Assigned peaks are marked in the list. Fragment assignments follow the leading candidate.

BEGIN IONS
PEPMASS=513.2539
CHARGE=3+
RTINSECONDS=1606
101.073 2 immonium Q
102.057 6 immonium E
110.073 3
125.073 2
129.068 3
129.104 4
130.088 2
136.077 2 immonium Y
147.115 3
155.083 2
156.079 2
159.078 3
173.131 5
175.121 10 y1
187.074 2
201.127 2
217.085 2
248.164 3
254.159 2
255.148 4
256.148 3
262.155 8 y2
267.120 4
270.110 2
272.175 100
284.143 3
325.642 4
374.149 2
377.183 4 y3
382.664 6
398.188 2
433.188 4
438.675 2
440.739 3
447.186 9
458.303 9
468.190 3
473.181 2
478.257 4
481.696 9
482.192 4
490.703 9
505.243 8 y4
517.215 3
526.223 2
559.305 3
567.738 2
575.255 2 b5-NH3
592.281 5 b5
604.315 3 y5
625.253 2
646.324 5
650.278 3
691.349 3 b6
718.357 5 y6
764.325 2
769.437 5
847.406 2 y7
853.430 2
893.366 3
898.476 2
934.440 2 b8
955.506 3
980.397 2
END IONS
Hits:
1) KYDGQVENVQDSR (99%)
Intensity explained: 18% | Bond coverage: 8 of 12 | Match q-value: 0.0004 | Observed mass: 1536.740 Da

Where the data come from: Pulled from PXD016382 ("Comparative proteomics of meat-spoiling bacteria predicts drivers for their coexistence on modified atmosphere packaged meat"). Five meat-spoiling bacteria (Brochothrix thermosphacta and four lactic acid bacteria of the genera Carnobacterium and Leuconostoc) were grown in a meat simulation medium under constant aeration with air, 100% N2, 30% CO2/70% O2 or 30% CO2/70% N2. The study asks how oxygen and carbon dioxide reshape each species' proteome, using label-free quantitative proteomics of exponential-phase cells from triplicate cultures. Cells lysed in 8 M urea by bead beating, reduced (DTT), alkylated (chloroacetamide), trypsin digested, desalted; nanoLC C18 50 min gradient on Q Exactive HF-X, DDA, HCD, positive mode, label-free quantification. Recorded for this sample: material: bacterial cells; medium: meat simulation medium; time: exponential growth phase. Enzymatic digestion was performed using trypsin. For these measurements the instrument was Q Exactive HF-X and fragmentation was done by HCD.